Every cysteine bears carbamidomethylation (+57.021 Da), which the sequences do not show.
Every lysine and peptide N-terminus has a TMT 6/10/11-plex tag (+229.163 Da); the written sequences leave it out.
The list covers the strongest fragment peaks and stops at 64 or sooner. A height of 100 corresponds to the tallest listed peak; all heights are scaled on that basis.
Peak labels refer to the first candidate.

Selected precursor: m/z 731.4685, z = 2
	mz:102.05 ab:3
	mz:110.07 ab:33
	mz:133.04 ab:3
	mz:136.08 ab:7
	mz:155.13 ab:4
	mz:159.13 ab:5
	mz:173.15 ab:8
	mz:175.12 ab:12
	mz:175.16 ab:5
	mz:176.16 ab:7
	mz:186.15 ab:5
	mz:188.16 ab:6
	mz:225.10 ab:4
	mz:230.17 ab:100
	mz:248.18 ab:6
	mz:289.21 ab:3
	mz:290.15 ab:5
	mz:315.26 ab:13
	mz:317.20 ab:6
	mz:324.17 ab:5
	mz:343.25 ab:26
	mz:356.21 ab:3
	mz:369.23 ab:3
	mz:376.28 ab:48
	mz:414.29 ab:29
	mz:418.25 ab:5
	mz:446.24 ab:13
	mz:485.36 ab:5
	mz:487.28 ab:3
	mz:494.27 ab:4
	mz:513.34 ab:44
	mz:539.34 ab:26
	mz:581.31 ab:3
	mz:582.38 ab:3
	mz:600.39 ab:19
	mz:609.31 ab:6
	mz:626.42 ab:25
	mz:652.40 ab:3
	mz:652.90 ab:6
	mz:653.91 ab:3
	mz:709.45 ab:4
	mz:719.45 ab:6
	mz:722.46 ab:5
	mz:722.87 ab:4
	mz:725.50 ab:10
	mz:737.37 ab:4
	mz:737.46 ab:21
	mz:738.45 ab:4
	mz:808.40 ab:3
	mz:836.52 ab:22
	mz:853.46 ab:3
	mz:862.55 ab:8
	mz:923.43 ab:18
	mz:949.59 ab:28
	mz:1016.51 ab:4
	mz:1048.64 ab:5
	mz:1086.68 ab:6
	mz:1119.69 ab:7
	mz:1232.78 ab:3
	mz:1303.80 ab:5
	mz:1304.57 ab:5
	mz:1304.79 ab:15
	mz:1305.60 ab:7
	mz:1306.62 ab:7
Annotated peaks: y1 = 376.28, y2 = 513.34, y3 = 626.42, y5 = 862.55, y7 = 1048.64, y8 = 1119.69, b1 = 343.25, b2 = 414.29, b4 = 600.39, b5 2+ = 369.23, b6 = 836.52, b4-H2O = 582.38, b5-H2O = 719.45, a1 = 315.26, a3 = 485.36, p-H2O 2+ = 722.46, SH internal = 225.10, VSH internal = 324.17, HVIH internal = 487.28, imm. H = 110.07, tag ion = 230.17
Possible peptides:
1. LAVSHVIHK | firm, 99%
Calculated monoisotopic mass: 1460.9233 Da
Precursor mass error: -0.6 ppm
Intensity explained: 57%
Bond coverage: 7 of 8
Observed mass: 1460.922 Da
Residues the ladder does not order: V3-S4

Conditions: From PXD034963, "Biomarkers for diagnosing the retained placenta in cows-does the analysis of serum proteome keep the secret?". Taxonomy: Bos taurus. Sample conditions: material: serum; time: 12-24 h after calving; mixed groups: retained placenta and physiologic puerperium samples plus pooled internal standard. Peptides were generated by digestion with trypsin. Note that the instrument was Q Exactive.